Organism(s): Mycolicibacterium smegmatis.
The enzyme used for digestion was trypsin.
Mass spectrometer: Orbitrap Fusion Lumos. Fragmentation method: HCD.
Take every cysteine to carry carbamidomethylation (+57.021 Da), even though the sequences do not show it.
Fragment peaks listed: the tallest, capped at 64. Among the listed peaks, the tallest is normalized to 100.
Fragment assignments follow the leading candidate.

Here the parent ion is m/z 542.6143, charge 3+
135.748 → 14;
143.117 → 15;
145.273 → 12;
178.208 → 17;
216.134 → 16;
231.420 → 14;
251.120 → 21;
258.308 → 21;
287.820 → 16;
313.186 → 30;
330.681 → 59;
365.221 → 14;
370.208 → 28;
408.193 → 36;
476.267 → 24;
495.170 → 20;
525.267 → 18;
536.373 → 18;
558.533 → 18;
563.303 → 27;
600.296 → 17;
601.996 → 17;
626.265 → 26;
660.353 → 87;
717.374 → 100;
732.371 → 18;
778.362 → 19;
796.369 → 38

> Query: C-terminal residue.
V, that is, valine.

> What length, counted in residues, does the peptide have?
Its length is 15 residues.

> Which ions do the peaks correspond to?
y7 (717.374), y6 (660.353), y6 2+ (330.681), b7 (796.369), b3 (408.193), internal-PSK (313.186), internal-GPSK (370.208), y5 (563.303), b5 (626.265), y4 (476.267), b7-H2O (778.362), b7-CH4SO (732.371), internal-SK (216.134)

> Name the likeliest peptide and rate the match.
{"M(+15.99)FLSMLGIGPSKTEV": "very likely"}

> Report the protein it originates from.
Uncharacterized protein (MSMEI_5730, I7GFU6), residues 40 to 54.

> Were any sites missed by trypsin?
1 found, after K12.

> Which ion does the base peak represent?
At m/z 717.374: y7, corresponding to the last 7 residues (GPSKTEV), charge 1+.